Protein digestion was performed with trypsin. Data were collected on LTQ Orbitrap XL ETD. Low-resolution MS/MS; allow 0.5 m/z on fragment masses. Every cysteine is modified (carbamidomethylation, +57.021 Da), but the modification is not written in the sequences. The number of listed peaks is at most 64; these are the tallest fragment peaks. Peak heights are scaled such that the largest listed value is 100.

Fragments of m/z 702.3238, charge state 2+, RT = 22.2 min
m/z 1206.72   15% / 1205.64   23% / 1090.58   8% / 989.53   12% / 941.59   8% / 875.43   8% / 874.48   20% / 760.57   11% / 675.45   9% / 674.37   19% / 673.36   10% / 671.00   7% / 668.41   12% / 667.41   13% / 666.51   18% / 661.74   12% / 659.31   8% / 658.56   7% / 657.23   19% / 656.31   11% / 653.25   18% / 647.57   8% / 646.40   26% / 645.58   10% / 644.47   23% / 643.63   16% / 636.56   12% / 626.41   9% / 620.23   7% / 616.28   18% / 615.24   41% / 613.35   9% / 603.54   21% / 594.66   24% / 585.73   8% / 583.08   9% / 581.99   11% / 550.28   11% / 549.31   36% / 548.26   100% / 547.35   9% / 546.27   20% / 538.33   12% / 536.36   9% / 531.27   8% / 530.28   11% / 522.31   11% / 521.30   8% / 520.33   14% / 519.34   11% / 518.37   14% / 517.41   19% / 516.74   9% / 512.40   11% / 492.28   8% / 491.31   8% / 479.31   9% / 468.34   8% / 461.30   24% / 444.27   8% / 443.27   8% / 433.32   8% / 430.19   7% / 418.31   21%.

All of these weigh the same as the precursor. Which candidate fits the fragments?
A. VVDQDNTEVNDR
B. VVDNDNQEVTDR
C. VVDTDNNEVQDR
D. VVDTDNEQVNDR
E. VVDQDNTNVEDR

Result: C, VVDTDNNEVQDR. Matched b and y ions: 5 for A, 5 for B, 12 for C, 9 for D and 6 for E.

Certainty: 0.99
Explained peaks: 418.31 y3 | 512.40 b5-H2O | 517.41 y4 | 530.28 b5 | 603.54 y10 2+ | 626.41 b6-H2O | 644.47 b6 | 645.58 b6 isotope | 646.40 y5 | 647.57 y5 isotope | 760.57 y6 | 874.48 y7 | 875.43 y7 isotope | 989.53 y8 | 1090.58 y9 | 1205.64 y10 | 1206.72 y10 isotope